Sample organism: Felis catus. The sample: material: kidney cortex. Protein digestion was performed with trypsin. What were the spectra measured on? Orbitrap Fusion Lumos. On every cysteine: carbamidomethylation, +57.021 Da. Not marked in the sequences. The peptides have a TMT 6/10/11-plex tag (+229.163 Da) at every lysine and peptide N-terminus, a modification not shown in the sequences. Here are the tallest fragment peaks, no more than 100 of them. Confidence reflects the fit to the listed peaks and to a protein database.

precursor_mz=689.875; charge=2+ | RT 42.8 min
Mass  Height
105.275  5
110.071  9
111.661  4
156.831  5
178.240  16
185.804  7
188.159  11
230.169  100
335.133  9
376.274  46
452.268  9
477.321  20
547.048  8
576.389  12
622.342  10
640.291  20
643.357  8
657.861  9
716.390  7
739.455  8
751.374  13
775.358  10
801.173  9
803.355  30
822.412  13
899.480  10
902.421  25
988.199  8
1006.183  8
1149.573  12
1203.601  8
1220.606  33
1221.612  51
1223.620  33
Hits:
1. SYCYVTK | 0.99
Calculated monoisotopic mass: 1377.7368 Da
Intensity explained: 50%
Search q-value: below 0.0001
Measured neutral mass: 1377.735 Da
Peak annotations: 230.169 tag ion | 376.274 y1 | 803.355 b4 | 902.421 b5 | 477.321 y2 | 640.291 b3 | 576.389 y3 | 899.480 y5 | 775.358 a4 | 452.268 a2 | 739.455 y4